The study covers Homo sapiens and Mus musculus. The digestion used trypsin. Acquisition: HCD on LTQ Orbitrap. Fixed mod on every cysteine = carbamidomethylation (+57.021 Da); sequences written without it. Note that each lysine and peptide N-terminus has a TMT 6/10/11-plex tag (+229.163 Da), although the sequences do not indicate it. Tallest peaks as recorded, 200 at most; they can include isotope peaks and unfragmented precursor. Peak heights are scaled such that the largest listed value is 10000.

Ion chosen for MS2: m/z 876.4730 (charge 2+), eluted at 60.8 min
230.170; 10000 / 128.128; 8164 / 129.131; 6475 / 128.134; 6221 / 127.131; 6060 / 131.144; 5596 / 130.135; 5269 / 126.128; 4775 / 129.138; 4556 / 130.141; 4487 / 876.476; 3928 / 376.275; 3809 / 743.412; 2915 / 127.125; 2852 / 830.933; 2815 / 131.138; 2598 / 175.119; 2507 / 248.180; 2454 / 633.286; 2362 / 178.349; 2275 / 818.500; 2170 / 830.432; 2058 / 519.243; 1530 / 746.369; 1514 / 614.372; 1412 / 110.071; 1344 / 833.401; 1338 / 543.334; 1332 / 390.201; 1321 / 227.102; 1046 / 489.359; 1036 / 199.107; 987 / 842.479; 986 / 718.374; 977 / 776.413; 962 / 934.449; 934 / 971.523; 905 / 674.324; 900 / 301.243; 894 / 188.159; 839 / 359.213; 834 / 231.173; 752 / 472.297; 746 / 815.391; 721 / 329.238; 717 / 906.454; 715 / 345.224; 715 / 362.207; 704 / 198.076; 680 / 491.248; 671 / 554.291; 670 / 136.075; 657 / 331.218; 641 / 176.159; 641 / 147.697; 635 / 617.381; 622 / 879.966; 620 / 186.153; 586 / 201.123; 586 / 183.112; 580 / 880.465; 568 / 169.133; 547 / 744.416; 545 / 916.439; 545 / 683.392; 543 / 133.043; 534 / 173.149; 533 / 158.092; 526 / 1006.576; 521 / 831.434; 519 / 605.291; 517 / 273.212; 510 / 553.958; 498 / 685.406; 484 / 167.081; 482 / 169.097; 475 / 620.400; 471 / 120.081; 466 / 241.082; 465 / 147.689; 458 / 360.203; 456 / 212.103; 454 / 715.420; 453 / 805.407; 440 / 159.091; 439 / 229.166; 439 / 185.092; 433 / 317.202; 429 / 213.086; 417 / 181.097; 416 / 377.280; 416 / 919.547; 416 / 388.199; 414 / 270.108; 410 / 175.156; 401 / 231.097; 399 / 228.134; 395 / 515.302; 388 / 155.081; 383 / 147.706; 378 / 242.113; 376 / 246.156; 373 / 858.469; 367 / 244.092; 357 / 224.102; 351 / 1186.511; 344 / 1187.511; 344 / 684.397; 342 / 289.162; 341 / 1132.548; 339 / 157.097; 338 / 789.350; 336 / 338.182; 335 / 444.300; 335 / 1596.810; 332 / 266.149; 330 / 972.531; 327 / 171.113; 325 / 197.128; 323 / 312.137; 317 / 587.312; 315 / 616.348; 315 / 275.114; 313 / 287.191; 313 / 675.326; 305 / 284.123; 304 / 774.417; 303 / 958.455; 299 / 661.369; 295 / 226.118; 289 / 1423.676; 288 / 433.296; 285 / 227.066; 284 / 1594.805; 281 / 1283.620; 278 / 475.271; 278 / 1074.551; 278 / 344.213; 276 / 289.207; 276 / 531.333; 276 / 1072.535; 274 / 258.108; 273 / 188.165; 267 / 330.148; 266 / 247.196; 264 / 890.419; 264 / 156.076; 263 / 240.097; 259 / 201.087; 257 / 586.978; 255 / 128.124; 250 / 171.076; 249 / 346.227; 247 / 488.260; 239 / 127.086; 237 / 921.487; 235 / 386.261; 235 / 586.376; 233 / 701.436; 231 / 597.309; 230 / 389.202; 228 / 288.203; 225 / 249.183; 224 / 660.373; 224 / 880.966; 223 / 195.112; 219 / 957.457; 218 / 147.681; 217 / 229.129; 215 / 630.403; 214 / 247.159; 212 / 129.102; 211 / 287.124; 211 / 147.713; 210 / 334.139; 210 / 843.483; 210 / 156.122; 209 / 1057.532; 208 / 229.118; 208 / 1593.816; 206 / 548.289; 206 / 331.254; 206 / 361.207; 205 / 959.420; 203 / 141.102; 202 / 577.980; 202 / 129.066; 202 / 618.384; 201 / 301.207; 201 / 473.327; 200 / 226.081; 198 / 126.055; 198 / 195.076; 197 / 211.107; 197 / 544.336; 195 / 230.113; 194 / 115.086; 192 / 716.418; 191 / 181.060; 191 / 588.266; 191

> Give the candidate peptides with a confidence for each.
  CENLSTPTMLK (near certain)

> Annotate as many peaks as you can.
126.128 reporter ion
127.125 reporter ion
127.131 reporter ion
128.124 reporter ion
128.128 reporter ion
128.134 reporter ion
129.131 reporter ion
129.138 reporter ion
130.135 reporter ion
130.141 reporter ion
131.138 reporter ion
131.144 reporter ion
133.043 immonium C(cam)
230.170 whole tag
231.173 whole tag isotope
312.137 internal PTM-H2O
330.148 internal PTM
362.207 a1
376.275 y1
377.280 y1 isotope
390.201 b1
489.359 y2
491.248 a2
519.243 b2
605.291 a3
620.400 y3
633.286 b3
718.374 a4
746.369 b4
805.407 a5
815.391 b5-H2O
818.500 y5
833.401 b5
876.476 precursor 2+
906.454 a6
916.439 b6-H2O
919.547 y6
934.449 b6
1006.576 y7
1132.548 b8

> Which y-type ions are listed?
y1, y2, y3, y5, y6 and y7.

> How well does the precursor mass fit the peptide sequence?
With a calculated m/z of 876.4754, the error comes to -2.8 ppm.

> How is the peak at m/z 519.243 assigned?
The ion b2 accounts for m/z 519.243: the first 2 residues (CE), charge 1+.

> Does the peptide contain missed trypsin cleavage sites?
None.